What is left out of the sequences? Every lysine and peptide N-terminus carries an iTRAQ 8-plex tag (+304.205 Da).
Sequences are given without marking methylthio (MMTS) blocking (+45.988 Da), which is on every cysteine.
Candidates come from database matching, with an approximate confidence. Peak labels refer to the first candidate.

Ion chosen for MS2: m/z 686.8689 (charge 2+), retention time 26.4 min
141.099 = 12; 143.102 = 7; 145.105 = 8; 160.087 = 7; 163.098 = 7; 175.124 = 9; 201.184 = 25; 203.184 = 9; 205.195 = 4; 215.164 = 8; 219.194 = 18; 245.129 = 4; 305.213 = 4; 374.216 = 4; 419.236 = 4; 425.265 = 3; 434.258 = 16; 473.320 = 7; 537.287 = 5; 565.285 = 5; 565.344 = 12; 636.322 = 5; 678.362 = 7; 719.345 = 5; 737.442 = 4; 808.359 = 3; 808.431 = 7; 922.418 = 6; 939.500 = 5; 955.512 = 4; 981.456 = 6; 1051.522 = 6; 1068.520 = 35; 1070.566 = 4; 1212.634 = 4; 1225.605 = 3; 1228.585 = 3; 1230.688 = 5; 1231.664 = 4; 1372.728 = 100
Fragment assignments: 565.344 y2+, 808.431 y5+, 939.500 y6+, 434.258 b1+, 565.285 b2+, 636.322 b3+, 808.359 b5+, 922.418 b6+, 537.287 a2+, 678.362 precursor-NH3++, 1372.728 precursor+
Plausible peptides:
  EMAGDNK (prob. 90%)
PTMs: only the fixed ones
Error: -3.3 ppm
Bond coverage: 5 of 6
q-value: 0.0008
Protein: Stress-70 protein, mitochondrial (HSPA9, P38646)
Position in protein: 492-498

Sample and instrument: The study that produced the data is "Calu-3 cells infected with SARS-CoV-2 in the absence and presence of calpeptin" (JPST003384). Derived from Homo sapiens. Digestion: trypsin. Measurements were performed with TripleTOF 5600 as the instrument.